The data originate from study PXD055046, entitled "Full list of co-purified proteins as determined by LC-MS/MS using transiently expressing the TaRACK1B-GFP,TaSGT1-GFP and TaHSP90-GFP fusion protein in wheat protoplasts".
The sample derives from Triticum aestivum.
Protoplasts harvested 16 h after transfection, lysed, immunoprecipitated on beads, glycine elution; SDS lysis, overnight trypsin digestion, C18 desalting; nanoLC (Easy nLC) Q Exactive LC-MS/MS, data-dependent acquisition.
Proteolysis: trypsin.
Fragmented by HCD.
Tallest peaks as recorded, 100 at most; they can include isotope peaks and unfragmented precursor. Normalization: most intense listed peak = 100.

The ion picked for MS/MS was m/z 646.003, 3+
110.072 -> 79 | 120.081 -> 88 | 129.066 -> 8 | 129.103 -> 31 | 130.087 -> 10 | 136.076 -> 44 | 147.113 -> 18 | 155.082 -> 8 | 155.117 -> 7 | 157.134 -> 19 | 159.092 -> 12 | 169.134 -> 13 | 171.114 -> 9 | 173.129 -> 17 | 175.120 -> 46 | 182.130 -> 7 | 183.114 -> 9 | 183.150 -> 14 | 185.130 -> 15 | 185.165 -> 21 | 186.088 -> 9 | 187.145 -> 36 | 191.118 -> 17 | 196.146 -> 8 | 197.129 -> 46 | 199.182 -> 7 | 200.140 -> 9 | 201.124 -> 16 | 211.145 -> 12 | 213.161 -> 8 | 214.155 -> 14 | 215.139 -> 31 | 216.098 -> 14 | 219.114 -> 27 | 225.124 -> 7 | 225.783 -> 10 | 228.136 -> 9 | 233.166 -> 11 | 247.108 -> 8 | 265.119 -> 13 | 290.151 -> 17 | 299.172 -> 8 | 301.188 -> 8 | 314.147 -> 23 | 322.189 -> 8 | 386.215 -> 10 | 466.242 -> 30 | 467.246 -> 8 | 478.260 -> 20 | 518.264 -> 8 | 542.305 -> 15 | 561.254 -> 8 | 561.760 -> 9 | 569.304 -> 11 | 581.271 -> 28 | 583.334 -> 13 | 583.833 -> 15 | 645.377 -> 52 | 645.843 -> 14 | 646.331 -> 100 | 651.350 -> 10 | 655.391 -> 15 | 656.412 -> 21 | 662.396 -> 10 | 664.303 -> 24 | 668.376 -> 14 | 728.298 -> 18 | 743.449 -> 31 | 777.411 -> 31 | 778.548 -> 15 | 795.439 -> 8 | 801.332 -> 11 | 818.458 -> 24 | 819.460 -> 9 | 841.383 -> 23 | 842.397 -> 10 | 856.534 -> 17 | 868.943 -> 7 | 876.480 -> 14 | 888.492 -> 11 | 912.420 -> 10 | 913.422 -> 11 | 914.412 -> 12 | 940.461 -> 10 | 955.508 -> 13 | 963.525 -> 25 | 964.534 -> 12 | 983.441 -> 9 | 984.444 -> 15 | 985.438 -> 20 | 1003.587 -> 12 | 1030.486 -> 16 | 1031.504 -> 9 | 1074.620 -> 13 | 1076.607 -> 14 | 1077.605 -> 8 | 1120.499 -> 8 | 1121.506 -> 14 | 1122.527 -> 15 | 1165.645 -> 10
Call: LANAQAVLSQVLM(ox)N(deam)GSFR, almost certain, 99%
Formula: C83H138N24O27S
Explained intensity: 22%
Bond coverage: 11 of 17
Neutral mass: 1934.987 Da
Peaks accounted for: 175.120 -> y1; 322.189 -> y2; 466.242 -> y4; 581.271 -> y5; 728.298 -> y6; 841.383 -> y7; 940.461 -> y8; 185.130 -> b2; 299.172 -> b3; 569.304 -> b6; 668.376 -> b7; 664.303 -> y6-CH4SO; 651.350 -> b7-NH3; 157.134 -> a2; 314.147 -> NAQ internal; 120.081 -> imm(F); 467.246 -> y4 M+1